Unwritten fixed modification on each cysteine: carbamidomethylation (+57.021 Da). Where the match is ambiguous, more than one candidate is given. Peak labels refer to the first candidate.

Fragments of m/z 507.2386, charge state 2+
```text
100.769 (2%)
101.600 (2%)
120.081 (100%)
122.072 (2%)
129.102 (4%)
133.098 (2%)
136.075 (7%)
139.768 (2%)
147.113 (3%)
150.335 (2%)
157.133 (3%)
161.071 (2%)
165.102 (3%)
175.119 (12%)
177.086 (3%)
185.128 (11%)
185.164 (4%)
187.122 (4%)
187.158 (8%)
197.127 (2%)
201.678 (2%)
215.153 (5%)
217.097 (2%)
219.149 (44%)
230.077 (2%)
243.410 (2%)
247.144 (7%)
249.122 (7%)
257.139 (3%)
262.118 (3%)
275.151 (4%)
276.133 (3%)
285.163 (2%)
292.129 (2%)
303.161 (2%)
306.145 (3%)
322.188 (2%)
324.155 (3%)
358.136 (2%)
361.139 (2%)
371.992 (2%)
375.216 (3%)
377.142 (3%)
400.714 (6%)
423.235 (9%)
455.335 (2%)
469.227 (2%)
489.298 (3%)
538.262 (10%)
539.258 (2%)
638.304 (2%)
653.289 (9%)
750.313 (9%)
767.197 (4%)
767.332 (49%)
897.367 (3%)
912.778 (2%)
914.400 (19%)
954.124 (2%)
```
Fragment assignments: {"175.119": "y1 +R", "322.188": "y2 +F", "423.235": "y3 +T", "538.262": "y4 +D", "653.289": "y5 +D", "767.332": "y6 +N", "914.400": "y7 +F", "247.144": "b2 +VF", "750.313": "y6-NH3", "897.367": "y7-NH3", "219.149": "a2", "230.077": "internal ND", "249.122": "internal TF", "262.118": "internal FN", "120.081": "Imm-F"}
Candidate sequences:
  VFNDDTFR 99%
Mods: none
Theoretical neutral mass: 1012.4614 Da
Mass error: +1.2 ppm
Share of listed intensity explained: 67%
Bonds covered: 7 of 7
Taxon: Physcomitrium patens
Residues whose order the peaks leave open: none

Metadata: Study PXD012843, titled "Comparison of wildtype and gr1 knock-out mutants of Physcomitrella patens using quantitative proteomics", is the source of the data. The material is from Physcomitrium patens. 15N metabolic labelling of protonema, mill homogenisation, SDS extraction, FASP tryptic digestion; nanoLC C18 50 cm gradient on Q Exactive Plus, positive mode, top-12 HCD data-dependent acquisition. The sample: material: protonema; treatment: high light; time: 1 h; mixed genotypes: wild type background (plastid roGFP2 sensor line) and gr1 knockout. Cleaved with trypsin. Frag. method: HCD.